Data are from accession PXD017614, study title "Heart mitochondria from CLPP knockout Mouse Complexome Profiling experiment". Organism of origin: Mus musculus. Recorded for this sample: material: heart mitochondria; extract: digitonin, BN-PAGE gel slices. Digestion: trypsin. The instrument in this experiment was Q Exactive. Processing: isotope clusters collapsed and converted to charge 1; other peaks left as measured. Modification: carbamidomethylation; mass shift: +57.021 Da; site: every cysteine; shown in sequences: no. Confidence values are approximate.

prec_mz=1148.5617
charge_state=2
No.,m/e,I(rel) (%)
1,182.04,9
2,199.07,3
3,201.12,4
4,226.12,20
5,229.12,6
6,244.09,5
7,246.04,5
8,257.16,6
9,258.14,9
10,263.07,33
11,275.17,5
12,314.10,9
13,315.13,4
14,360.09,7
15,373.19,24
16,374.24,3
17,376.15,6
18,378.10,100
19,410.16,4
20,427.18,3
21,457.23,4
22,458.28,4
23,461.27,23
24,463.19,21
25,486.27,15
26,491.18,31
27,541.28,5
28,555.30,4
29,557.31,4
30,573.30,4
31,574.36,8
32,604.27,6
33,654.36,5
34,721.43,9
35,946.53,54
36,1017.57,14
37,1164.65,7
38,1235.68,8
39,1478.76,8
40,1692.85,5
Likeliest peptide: DM(ox)DLIDVNEAFAPQFLSVQK, probability 99%
Mods: oxidation on M2; Calculated mass: 2295.1093 Da; Precursor mass error: -0.2 ppm; Intensity explained: 92%; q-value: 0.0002; From protein: 3-ketoacyl-CoA thiolase, mitochondrial (Acaa2, Q8BWT1); Taxon: Mus musculus; Order not shown by the fragments: D1-M2, D6-V7, N8-E9, P13-Q14, Q19-K20
Explained peaks: 199.07: b(2)-CH4SO, 201.12: int(LS), 226.12: int(PQ), 229.12: int(DL), 244.09: int(NE), 257.16: y(2)-H2O, 258.14: y(2)-NH3, 263.07: b(2), 275.17: y(2), 314.10: b(3)-CH4SO, 315.13: int(NEA), 360.09: b(3)-H2O, 373.19: int(PQF), 374.24: y(3), 376.15: int(M(ox)DL), 378.10: b(3), 427.18: b(4)-CH4SO, 457.23: int(DLID), 461.27: y(4), 463.19: a(4), 486.27: int(PQFL), 491.18: b(4), 573.30: int(PQFLS), 574.36: y(5), 604.27: b(5), 721.43: y(6), 946.53: y(8), 1017.57: y(9), 1164.65: y(10), 1235.68: y(11), 1478.76: y(13), 1692.85: y(15)